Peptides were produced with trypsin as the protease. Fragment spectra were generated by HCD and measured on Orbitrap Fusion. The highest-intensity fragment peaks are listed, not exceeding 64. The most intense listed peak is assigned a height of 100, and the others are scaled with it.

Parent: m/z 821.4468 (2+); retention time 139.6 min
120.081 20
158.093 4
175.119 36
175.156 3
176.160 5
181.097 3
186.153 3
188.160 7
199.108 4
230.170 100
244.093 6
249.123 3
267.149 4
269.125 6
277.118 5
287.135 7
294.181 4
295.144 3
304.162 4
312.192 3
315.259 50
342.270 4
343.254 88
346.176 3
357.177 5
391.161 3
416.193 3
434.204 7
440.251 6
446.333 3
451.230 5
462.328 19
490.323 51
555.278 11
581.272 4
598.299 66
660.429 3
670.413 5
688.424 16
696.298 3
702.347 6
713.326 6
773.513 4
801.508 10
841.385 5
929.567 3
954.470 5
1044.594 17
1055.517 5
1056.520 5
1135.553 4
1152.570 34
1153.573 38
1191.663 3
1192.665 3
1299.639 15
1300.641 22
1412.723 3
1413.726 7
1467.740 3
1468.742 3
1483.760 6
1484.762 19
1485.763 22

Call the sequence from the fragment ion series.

The precursor is at m/z 821.4468, its charge is 2+, and its neutral mass is 1640.879 Da.

For the y series, read from the C-terminus and start from water plus a proton (19.018):
y1 175.119: +156.101 = R
y2 304.162: +129.043 = E
y3 451.230: +147.068 = F
y4 598.299: +147.069 = F
y5 713.326: +115.027 = D
y6 841.385: +128.059 = Q
y7 954.470: +113.085 = L/I
y8 1055.517: +101.047 = T
y9 1152.570: +97.053 = P
y10 1299.639: +147.069 = F
The whole peptide (MH+) lies 342.25 above the last y ion, matching L/I with the terminal +229.16

Starting from a proton (1.007), the b series reads from the N-terminus:
b1 343.254: +342.247 = L/I with the terminal +229.16
b2 490.323: +147.069 = F
b4 688.424: +198.101 = a gap that may be P + T (this step gives no order)
b5 801.508: +113.084 = L/I
b6 929.567: +128.059 = Q
b7 1044.594: +115.027 = D
b8 1191.663: +147.069 = F
Step from the final b ion to the whole peptide (MH+ - H2O): 432.21 = a gap (residues unknown)

Calculated mass 1640.877 Da; matched peptide [TMT6plex]-LFPTLQDFFER. These steps cannot tell L from I.

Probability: 99%
What each peak is: imm F = 120.081; y1-NH3 = 158.093; y1 = 175.119; internal PT-H2O = 181.097; internal PT = 199.108; whole tag = 230.170; internal QD = 244.093; internal FE-CO = 249.123; internal FF-CO = 267.149; internal FE = 277.118; y2-NH3 = 287.135; internal PTL-H2O = 294.181; internal FF = 295.144; y2 = 304.162; internal PTL = 312.192; a1 = 315.259; b1 = 343.254; internal FPT = 346.176; internal LQD = 357.177; internal QDF = 391.161; y3-NH3 = 434.204; internal PTLQ = 440.251; y3 = 451.230; a2 = 462.328; b2 = 490.323; internal PTLQD = 555.278; y4-NH3 = 581.272; y4 = 598.299; a4 = 660.429; b4-H2O = 670.413; b4 = 688.424; y5-NH3 = 696.298; internal PTLQDF = 702.347; y5 = 713.326; a5 = 773.513; b5 = 801.508; y6 = 841.385; b6 = 929.567; y7 = 954.470; b7 = 1044.594; y8 = 1055.517; y8+i = 1056.520; y9-NH3 = 1135.553; y9 = 1152.570; y9+i = 1153.573; b8 = 1191.663; b8+i = 1192.665; y10 = 1299.639; y10+i = 1300.641